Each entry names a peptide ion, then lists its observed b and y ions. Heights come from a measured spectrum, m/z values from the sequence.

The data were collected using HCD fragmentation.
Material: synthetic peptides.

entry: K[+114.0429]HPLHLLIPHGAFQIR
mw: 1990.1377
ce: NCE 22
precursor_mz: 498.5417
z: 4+
data:
  175.119: 7.0  # y1
  364.204: 44.0  # b5^2
  380.204: 28.0  # b2
  416.262: 6.0  # y3
  420.746: 24.0  # b6^2
  422.256: 8.0  # y11^3
  434.259: 36.0  # b10^3
  453.267: 20.0  # b11^3
  463.254: 32.0  # y8^2
  467.942: 19.0  # y12^3
  476.946: 17.0  # b12^3
  519.796: 13.0  # y9^2
  533.830: 16.0  # b8^2
  537.988: 100.0  # y14^3
  563.330: 15.0  # y4
  576.338: 39.0  # y10^2
  582.356: 6.0  # b9^2
  583.674: 22.0  # y15^3
  590.341: 11.0  # b4
  632.880: 47.0  # y11^2
  634.367: 12.0  # y5
  691.389: 52.0  # y6
  701.409: 15.0  # y12^2
  727.400: 11.0  # b5
  806.478: 15.0  # y14^2
  828.448: 6.0  # y7
  925.500: 10.0  # y8

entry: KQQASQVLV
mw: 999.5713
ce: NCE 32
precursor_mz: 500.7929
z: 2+
data:
  118.086: 13.0  # y1
  231.170: 31.0  # y2
  257.161: 2.0  # b2
  272.148: 2.0  # b5^2
  336.177: 7.0  # b6^2
  385.219: 4.0  # b3
  385.711: 6.0  # b7^2
  456.257: 10.0  # b4
  543.289: 8.0  # b5
  671.347: 79.0  # b6
  770.416: 100.0  # b7
  883.500: 12.0  # b8

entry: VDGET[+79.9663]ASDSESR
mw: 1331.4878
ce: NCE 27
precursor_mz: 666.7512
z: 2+
data:
  215.103: 26.0  # b2
  262.151: 21.0  # y2
  272.124: 11.0  # b3
  401.167: 13.0  # b4
  478.226: 21.0  # y4
  559.703: 35.0  # y10^2
  593.253: 36.0  # y5
  617.217: 15.0  # y11^2
  680.285: 100.0  # y6
  751.322: 49.0  # y7
  932.336: 30.0  # y8
  1118.400: 28.0  # y10

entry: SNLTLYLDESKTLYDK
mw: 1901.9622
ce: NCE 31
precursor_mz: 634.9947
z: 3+
data:
  147.113: 24.0  # y1
  202.082: 100.0  # b2
  262.140: 20.0  # y2
  315.166: 14.0  # b3
  416.214: 5.0  # b4
  425.203: 15.0  # y3
  427.735: 3.0  # y7^2
  492.256: 3.0  # y8^2
  529.298: 6.0  # b5
  538.287: 9.0  # y4
  549.769: 17.0  # y9^2
  606.311: 34.0  # y10^2
  639.335: 16.0  # y5
  687.843: 56.0  # y11^2
  744.385: 39.0  # y12^2
  767.430: 7.0  # y6
  794.909: 29.0  # y13^2
  805.445: 2.0  # b7
  821.422: 1.0  # b14^2
  851.451: 14.0  # y14^2
  854.462: 16.0  # y7
  983.504: 12.0  # y8
  1049.515: 1.0  # b9
  1098.531: 36.0  # y9
  1211.615: 25.0  # y10
  1374.679: 13.0  # y11
  1487.763: 2.0  # y12